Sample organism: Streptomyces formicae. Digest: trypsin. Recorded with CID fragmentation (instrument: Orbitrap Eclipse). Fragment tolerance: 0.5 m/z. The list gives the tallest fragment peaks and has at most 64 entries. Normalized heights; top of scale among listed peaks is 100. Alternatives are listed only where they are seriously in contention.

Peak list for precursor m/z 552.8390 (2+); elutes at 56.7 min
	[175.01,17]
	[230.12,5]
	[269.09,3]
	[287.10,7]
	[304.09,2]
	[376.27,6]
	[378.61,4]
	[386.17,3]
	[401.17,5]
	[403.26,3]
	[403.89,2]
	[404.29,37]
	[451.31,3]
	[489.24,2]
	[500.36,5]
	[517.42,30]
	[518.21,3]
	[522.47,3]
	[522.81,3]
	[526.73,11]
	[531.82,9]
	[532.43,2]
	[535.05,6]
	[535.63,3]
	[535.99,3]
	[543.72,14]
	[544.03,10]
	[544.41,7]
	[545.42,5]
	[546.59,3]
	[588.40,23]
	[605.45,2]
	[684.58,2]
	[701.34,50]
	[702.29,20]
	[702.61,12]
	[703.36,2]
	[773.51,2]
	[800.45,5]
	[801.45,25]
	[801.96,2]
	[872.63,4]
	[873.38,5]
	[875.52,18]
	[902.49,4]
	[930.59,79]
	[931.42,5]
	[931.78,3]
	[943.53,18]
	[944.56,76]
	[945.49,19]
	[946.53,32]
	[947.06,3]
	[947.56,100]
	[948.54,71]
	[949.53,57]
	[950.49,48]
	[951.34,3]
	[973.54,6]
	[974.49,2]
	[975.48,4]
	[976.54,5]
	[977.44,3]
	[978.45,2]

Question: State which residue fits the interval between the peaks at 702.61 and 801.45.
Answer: Measured gap 98.84 versus residue mass 99.07: a match to valine (V).

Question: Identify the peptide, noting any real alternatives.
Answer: [TMTpro]-VLANVER [0.99]

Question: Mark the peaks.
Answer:
ion	m/z
y1	175.01
y2	304.09
y3	403.26
y6	701.34
b1	404.29
b4	702.61
b5	801.45
b6	930.59
y2-NH3	287.10
y3-NH3	386.17
a1	376.27
a2	489.24
a5	773.51
b2 or y4	517.42
b3 or y5	588.40
p-H2O^2+	543.72
y6 M+1	702.29
b6 M+1	931.42

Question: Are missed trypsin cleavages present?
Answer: Zero.